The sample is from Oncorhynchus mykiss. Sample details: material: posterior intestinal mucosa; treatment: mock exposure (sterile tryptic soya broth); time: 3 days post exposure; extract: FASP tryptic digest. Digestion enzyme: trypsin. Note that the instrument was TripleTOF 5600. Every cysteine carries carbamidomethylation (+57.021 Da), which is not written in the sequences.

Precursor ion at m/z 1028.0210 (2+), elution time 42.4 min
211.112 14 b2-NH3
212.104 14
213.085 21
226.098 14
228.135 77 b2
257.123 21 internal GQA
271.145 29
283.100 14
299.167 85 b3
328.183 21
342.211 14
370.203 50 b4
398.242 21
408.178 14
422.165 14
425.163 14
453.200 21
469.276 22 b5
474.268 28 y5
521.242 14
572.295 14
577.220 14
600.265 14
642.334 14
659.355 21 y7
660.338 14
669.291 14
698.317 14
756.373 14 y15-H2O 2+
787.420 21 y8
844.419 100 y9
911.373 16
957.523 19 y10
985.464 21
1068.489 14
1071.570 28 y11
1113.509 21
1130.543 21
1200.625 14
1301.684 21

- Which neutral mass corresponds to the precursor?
  Applying (m/z − 1.00728) × 2 yields 2054.027 Da.

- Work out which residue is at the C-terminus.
  The residue is lysine (K).

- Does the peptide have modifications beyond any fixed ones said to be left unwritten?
  No, none to report.

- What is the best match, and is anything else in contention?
  VQAAVGPMTENLGQGQGQAAK
Assignment confidence: 0.99

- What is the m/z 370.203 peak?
  The m/z 370.203 peak is b4, meaning the first 4 residues (VQAA), charge 1+.